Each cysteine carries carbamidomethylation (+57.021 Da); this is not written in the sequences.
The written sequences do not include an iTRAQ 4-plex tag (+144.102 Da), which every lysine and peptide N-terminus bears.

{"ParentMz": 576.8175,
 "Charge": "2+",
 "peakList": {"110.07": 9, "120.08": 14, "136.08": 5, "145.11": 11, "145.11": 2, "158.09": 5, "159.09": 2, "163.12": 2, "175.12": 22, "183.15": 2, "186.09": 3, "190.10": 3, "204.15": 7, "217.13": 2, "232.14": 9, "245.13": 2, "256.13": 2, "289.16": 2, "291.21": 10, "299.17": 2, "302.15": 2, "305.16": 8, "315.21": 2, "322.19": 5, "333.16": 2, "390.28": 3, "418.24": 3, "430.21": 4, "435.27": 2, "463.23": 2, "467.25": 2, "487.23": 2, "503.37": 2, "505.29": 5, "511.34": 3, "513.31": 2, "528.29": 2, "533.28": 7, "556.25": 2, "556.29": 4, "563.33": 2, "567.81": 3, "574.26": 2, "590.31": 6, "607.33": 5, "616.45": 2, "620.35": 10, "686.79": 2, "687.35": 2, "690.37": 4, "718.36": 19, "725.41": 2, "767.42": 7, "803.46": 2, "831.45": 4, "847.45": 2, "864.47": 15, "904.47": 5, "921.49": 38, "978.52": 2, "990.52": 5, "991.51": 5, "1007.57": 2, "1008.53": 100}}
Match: SGPFGQIFR
Match confidence: toss-up, 50%
Next best: SGPFGQLFR, toss-up, 50%
Mass alone cannot separate the I and L versions.
Measured neutral mass: 1151.620 Da
Fragment assignments for the leading candidate: 120.08: Imm-F, 145.11: tag ion, 158.09: y1-NH3, 175.12: y1, 186.09: internal-GQ, 204.15: a1, 217.13: internal-PF-CO, 232.14: b1, 245.13: internal-PF, 289.16: b2, 299.17: internal-GQI, 302.15: internal-GPF, 305.16: y2-NH3, 322.19: y2, 333.16: internal-FGQ, 418.24: y3-NH3, 430.21: internal-PFGQ, 435.27: y3, 505.29: a4, 533.28: b4, 563.33: y4, 567.81: prec-H2O^2, 590.31: b5, 620.35: y5, 690.37: a6, 718.36: b6, 767.42: y6, 803.46: a7, 831.45: b7, 847.45: y7-NH3, 864.47: y7, 904.47: y8-NH3, 921.49: y8, 978.52: b8

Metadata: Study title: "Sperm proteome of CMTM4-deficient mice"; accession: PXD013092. Sampled organism(s): Mus musculus. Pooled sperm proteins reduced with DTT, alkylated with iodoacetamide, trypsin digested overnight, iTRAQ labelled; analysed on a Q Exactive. Experimental condition: material: sperm; itraq mix: Cmtm4 knockout and wild type. Digestion: trypsin. The peptides were measured on Q Exactive.